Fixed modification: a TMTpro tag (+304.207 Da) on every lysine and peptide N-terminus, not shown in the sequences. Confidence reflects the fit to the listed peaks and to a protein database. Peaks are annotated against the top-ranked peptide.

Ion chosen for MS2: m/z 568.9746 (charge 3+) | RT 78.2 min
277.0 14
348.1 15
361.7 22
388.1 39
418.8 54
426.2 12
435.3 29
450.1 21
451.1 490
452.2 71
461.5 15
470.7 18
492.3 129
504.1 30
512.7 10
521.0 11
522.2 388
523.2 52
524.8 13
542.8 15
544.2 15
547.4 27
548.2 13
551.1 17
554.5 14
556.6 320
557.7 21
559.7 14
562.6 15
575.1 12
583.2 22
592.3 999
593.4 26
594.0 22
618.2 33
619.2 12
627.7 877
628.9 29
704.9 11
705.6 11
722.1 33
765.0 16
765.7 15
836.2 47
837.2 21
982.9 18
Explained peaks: y1 at 451.1, y2 at 522.2, y4 at 722.1, y4²⁺ at 361.7, y5²⁺ at 435.3, b3 at 618.2, b5 at 836.2, b5²⁺ at 418.8, b6²⁺ at 492.3, b7²⁺ at 556.6, b8²⁺ at 592.3, b9²⁺ at 627.7, b8-H2O²⁺ at 583.2, y1 isotope at 452.2, y2 isotope at 523.2, b3 isotope at 619.2, b5 isotope at 837.2
Proposed sequence: SPEFAM(ox)EAAK
Conf.: almost certain, 99%
Mods: oxidation on M6
Formula: C63[13C]14H123N13[15N]4O23S
Calculated monoisotopic mass: 1703.9050 Da
Precursor error: -1.7 ppm
Intensity explained: 88%
Bonds covered: 6 of 9

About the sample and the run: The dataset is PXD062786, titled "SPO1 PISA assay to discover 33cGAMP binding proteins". The sample originates from Bacillus phage SPO1. Infected lysate plus ligand (200 µM) heated 48–58 °C; soluble fraction reduced, alkylated, precipitated, trypsin/LysC digested, TMTpro 16-plex labelled, pooled, high-pH fractionated (6); Orbitrap Eclipse with FAIMS, 180-min nanoLC, SPS-MS3 quantification. The sample: material: phage-infected cell lysate; extract: soluble protein after heat treatment (PISA); multiplexed conditions: buffer control, 3′3′-cGAMP 200 µM, 3′3′-cGG 200 µM; heat gradient 48–58 °C. For digestion, trypsin was used. Instrument used: Orbitrap Eclipse. Fragmentation used: CID. Expect fragment mass errors of up to 0.5 m/z.